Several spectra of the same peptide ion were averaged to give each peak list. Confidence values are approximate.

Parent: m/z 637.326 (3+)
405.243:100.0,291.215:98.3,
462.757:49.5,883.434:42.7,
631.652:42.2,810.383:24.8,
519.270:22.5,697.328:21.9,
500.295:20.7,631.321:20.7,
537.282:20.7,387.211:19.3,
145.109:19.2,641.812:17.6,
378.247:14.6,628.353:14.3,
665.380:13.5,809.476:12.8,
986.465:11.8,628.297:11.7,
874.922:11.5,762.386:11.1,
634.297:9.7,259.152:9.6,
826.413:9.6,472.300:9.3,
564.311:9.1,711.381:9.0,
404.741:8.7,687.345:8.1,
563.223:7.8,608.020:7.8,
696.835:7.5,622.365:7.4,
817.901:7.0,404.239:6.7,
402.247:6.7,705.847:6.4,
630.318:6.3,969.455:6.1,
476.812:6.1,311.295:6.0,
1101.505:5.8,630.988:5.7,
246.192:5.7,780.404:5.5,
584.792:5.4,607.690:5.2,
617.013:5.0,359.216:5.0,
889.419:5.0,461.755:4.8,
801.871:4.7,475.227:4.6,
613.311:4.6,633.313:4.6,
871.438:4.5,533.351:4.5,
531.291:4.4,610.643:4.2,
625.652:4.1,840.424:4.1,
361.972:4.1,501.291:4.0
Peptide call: [iTRAQ4plex]-NQIQNEDDK[iTRAQ4plex]MDK[iTRAQ4plex]
Confidence in the match: 99%
Modifications: an iTRAQ 4-plex tag on the N-terminus, an iTRAQ 4-plex tag on K9 and an iTRAQ 4-plex tag on K12
Elemental formula: C70[13C]9H132N21[15N]3O28S
Theoretical neutral mass: 1908.9577 Da
Bonds covered: 10 of 11
Matched peaks: 291.215 = y1, 537.282 = y3, 809.476 = y4, 405.243 = y4(2+), 462.757 = y5(2+), 584.792 = y7(2+), 641.812 = y8(2+), 705.847 = y9(2+), 762.386 = y10(2+), 826.413 = y11(2+), 259.152 = b1, 387.211 = b2, 500.295 = b3, 628.353 = b4, 871.438 = b6, 986.465 = b7, 687.345 = b9(2+), 810.383 = b11(2+), 519.270 = y3-18, 696.835 = y9-18(2+), 697.328 = y9-17(2+), 817.901 = y11-17(2+), 801.871 = b11-17(2+), 359.216 = a2, 472.300 = a3, 631.321 = p-18(3+), 631.652 = p-17(3+), 404.239 = int(K[iTRAQ4plex]M), 634.297 = int(DDK[iTRAQ4plex]M), 145.109 = tag ion, 501.291 = b3 iso1

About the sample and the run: The sample material stems from Plasmodium falciparum. Which fragmentation method? HCD.